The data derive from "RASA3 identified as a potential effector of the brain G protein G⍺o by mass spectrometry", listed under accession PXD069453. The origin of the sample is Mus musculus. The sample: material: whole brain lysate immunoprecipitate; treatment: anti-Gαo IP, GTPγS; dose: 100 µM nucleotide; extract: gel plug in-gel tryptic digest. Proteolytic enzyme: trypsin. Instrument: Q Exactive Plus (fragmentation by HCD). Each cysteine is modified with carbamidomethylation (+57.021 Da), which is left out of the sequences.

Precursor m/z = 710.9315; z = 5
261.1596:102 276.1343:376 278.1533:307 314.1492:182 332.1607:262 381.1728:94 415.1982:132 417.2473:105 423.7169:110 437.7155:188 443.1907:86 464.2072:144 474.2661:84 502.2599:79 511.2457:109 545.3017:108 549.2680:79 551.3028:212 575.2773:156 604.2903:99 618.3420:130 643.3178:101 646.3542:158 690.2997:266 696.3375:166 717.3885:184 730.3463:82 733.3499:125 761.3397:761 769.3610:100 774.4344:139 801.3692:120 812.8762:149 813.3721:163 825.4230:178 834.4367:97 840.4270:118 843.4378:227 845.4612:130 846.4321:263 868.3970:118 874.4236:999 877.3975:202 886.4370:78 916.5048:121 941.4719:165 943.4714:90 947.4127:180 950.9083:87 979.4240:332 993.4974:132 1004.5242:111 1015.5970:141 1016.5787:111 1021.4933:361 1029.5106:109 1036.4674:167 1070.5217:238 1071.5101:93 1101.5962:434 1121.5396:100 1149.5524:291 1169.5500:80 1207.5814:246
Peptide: FRCPEALFQPSFLGM[+15.9949]ESCGIHETTFNSIMK
Confidence in the match: 0.99
Modified residues: oxidation on M15; Calculated mass: 3549.6189 Da; Share of listed intensity explained: 62%; Cleavages seen: 16 of 29; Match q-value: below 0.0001
Fragment assignments: y2 278.1533 | y7 840.4270 | y8 941.4719 | y9 1070.5217 | y10 1207.5814 | y10^2 604.2903 | y13^2 769.3610 | y14^2 812.8762 | y15^2 877.3975 | y16^2 950.9083 | y17^2 979.4240 | y21^3 801.3692 | b3 464.2072 | b5 690.2997 | b6 761.3397 | b6^2 381.1728 | b7 874.4236 | b7^2 437.7155 | b8 1021.4933 | b8^2 511.2457 | b9 1149.5524 | b9^2 575.2773 | y15-H2O^2 868.3970 | a6 733.3499 | a7 846.4321 | a8 993.4974 | internal LF 261.1596 | internal FQ 276.1343 | internal PSF-H2O 314.1492 | internal PSF 332.1607 | y14^2 13C 813.3721